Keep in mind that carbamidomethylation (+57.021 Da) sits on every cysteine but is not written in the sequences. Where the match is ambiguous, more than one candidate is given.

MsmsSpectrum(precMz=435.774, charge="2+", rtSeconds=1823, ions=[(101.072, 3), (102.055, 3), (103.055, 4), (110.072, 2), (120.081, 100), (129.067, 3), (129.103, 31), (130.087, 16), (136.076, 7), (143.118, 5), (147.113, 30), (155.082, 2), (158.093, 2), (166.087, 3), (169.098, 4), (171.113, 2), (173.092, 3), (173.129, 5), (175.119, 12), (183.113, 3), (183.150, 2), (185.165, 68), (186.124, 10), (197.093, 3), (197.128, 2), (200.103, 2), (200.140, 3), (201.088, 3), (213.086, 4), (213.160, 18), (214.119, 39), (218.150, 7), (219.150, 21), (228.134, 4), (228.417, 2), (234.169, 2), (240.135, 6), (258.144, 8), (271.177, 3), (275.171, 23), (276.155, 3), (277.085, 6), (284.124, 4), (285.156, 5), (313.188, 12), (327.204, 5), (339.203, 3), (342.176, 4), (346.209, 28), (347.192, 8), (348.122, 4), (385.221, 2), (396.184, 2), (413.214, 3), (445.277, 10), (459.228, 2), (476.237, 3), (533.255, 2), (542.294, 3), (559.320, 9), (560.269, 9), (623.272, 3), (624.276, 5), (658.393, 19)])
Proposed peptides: {"VIVNVAGAK": "99%"}
Theoretical neutral mass: 869.5335 Da
Species: Drosophila melanogaster
Fragment assignments:
y1+ +K	147.113
y2+ +A	218.150
y3+ +G	275.171
y4+ +A	346.209
y5+ +V	445.277
y6+ +N	559.320
y7+ +V	658.393
b2+ +VI	213.160
y1-H2O+	129.103
y1-NH3+	130.087
y2-H2O+	200.140
y3-NH3+	258.144
y6-NH3+	542.294
a2+	185.165
internal AGA	200.103
internal VAG	228.134
internal NVA	285.156
internal VNV	313.188
internal IVN	327.204
internal NVAG	342.176

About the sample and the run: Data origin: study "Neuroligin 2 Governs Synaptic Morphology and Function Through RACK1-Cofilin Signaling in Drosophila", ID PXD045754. Sample organism: Drosophila melanogaster. The study asks how Drosophila Neuroligin 2 (DNlg2) controls F-actin assembly at the neuromuscular junction. Mass spectrometry was used to find DNlg2-interacting proteins. One experiment used GFP-Trap pull-down of EGFP-tagged DNlg2 against a GFP-only control. The other used GST pull-downs of the extracellular and intracellular DNlg2 fragments incubated with adult fly head lysate. Conditions of this sample: extract: affinity pull-down. Digestion protease: trypsin. Peptides were fragmented with HCD and the spectra were recorded on Q Exactive.